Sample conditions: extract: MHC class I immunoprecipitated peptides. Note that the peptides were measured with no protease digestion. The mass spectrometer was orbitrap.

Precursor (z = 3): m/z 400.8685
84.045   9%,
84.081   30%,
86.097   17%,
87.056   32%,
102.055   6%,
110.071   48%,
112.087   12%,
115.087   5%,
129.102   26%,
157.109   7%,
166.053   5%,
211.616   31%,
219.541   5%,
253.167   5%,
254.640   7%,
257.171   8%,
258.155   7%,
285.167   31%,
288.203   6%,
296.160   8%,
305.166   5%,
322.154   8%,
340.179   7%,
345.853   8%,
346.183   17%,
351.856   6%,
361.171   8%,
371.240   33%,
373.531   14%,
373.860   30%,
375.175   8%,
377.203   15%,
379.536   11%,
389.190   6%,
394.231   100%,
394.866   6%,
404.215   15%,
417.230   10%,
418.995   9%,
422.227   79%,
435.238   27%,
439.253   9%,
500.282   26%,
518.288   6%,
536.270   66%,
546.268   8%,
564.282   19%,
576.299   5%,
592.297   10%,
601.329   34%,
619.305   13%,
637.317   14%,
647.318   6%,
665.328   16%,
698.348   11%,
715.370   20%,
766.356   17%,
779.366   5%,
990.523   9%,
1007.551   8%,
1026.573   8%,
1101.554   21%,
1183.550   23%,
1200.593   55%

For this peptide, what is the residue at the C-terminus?
Methionine (M)

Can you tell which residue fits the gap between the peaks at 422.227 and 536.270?
Peak-to-peak difference 114.043; matches asparagine (N), residue mass 114.043.

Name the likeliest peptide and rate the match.
RQHNTEIRM[Oxidation]
Confidence: 99%

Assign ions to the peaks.
84.045 (Imm-E-H2O), 86.097 (Imm-L/I), 87.056 (Imm-N), 102.055 (Imm-E), 110.071 (Imm-H), 112.087 (Imm-R-NH3), 166.053 (y1), 211.616 (b3^2), 257.171 (a2), 258.155 (y2-CH4SO), 285.167 (b2), 322.154 (y2), 371.240 (y3-CH4SO), 375.175 (b6-NH3^2), 379.536 (p-CH4SO^3), 394.231 (a3), 394.866 (p-H2O^3), 404.215 (b3-H2O), 417.230 (y3-H2O), 422.227 (b3), 435.238 (y3), 500.282 (y4-CH4SO), 536.270 (b4), 546.268 (y4-H2O), 564.282 (y4), 601.329 (y5-CH4SO), 619.305 (b5-H2O), 637.317 (b5), 647.318 (y5-H2O), 665.328 (y5), 715.370 (y6-CH4SO), 766.356 (b6), 779.366 (y6), 1200.593 (p)

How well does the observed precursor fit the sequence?
The calculated m/z is 400.8683, so the error is +0.6 ppm.

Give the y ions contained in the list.
y1, y2, y3, y4, y5 and y6.